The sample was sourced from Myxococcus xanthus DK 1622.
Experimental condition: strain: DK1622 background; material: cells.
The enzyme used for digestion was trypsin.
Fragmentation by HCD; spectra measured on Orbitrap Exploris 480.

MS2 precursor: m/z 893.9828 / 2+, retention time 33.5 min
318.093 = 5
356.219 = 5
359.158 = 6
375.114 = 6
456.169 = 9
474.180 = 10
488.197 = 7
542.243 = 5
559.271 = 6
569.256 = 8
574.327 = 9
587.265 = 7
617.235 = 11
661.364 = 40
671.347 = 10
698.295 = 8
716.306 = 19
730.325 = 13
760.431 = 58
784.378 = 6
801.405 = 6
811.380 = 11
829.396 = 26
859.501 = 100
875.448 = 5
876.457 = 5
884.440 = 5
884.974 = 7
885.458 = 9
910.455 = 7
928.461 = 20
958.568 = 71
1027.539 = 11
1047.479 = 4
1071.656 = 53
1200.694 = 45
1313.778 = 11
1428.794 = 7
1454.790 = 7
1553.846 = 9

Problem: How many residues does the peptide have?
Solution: It contains 17 residues.

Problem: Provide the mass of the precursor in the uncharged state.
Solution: 1785.951 Da, which is the difference m/z − 1.00728 multiplied by 2.

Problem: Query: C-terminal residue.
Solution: R, that is, arginine.

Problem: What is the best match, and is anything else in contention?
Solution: VGSDDLELVVVSTNIAR (confidence 0.99)

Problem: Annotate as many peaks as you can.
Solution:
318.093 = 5 [internal SDD]
356.219 = 5 [internal LEL]
359.158 = 6 [b4]
375.114 = 6 [internal GSDD]
456.169 = 9 [b5-H2O]
474.180 = 10 [b5]
488.197 = 7 [?]
542.243 = 5 [?]
559.271 = 6 [a6]
569.256 = 8 [b6-H2O]
574.327 = 9 [y5]
587.265 = 7 [b6]
617.235 = 11 [?]
661.364 = 40 [y6]
671.347 = 10 [?]
698.295 = 8 [b7-H2O]
716.306 = 19 [b7]
730.325 = 13 [?]
760.431 = 58 [y7]
784.378 = 6 [?]
801.405 = 6 [?]
811.380 = 11 [b8-H2O]
829.396 = 26 [b8]
859.501 = 100 [y8]
875.448 = 5 [?]
876.457 = 5 [?]
884.440 = 5 [?]
884.974 = 7 [precursor-H2O^2]
885.458 = 9 [precursor-NH3^2]
910.455 = 7 [b9-H2O]
928.461 = 20 [b9]
958.568 = 71 [y9]
1027.539 = 11 [b10]
1047.479 = 4 [?]
1071.656 = 53 [y10]
1200.694 = 45 [y11]
1313.778 = 11 [y12]
1428.794 = 7 [y13]
1454.790 = 7 [?]
1553.846 = 9 [?]

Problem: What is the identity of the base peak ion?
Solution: The peak at m/z 859.501 is the ion y8, which here means the last 8 residues (VVSTNIAR), charge 1+.